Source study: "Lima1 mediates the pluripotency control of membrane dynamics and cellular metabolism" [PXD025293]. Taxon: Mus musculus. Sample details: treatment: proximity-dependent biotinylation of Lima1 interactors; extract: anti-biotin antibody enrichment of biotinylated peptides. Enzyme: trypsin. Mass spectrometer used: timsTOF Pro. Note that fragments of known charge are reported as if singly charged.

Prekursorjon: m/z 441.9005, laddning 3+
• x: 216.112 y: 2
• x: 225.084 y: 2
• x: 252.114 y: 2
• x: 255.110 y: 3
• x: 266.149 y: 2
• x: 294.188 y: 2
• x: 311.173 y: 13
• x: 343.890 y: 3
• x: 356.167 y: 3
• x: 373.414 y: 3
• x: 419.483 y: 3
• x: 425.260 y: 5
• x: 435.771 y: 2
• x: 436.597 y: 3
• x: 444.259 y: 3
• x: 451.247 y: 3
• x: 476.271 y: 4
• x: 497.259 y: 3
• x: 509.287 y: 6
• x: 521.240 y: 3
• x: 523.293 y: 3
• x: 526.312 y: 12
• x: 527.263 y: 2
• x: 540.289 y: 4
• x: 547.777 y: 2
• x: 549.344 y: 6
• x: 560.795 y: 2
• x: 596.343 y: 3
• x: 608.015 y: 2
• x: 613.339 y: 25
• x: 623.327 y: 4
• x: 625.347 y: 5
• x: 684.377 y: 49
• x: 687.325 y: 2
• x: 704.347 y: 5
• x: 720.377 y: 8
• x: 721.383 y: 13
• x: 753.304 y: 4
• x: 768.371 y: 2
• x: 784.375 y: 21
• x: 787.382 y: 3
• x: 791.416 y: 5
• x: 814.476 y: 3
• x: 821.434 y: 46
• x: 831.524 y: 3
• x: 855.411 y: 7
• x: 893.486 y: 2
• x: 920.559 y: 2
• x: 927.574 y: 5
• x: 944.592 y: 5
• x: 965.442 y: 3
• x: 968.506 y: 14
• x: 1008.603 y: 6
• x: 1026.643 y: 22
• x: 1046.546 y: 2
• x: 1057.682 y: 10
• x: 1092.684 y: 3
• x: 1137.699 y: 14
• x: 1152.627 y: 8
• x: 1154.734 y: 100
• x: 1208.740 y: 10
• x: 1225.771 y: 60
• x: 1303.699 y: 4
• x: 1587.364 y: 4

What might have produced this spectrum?
GNALFHASTLHR
Assignment confidence: 99%
Alternative assignments: none found

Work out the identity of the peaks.
425.260	y3
509.287	y4-NH3
526.312	y4
613.339	y5
684.377	y6
821.434	y7
968.506	y8
1152.627	y10

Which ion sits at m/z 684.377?
m/z 684.377 is assigned as y6, that is, the last 6 residues (ASTLHR), charge 1+.

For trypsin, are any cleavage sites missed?
There are none.

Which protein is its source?
Eukaryotic translation initiation factor 3 subunit A (Eif3a, P23116), residues 287 to 298.

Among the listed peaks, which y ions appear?
y3, y4, y5, y6, y7, y8 and y10.